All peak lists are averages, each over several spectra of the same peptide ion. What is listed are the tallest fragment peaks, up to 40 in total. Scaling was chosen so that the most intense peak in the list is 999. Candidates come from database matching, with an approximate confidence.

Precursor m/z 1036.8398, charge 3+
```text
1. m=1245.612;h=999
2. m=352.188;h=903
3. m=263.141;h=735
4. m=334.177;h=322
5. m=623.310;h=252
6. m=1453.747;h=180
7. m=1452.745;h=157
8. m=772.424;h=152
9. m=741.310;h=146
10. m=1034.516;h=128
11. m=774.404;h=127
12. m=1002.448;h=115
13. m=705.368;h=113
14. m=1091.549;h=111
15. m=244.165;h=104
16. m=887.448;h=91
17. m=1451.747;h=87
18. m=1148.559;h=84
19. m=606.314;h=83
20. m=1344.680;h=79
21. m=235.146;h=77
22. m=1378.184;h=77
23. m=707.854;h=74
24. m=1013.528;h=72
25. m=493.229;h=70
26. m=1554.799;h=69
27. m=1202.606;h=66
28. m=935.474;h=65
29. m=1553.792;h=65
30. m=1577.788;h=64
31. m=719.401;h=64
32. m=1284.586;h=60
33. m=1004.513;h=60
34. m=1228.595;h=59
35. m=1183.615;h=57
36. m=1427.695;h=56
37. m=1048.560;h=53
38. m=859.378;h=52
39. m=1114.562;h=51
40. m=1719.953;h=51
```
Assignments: 244.17 (y2), 493.23 (b4), 606.31 (b5), 623.31 (y11++), 719.40 (b6), 772.42 (y7), 887.45 (y8), 935.47 (b8), 1034.52 (y9), 1048.56 (b9), 1148.56 (y10), 1228.60 (y11-NH3), 1245.61 (y11), 1344.68 (y12)
Best hit: YSELLLSELGQ(deam)GTADWVPNFDGTLQEPK [probable]
PTMs: deamidation on Q11
Chemical formula: C140H210N32O48
Theoretical neutral mass: 3107.4975 Da
Matched intensity: 37%
Cleavages seen: 12 of 27
Protein: DNA topoisomerase 4 subunit A (parC, P0AFI2)
Protein positions: 128-155
Species: Escherichia coli
Residues the ladder does not order: Y1-L4, S7-E8, G10-W16, G22-E26, P27-K28

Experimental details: organism=Escherichia coli. MS2 fragmentation method: HCD.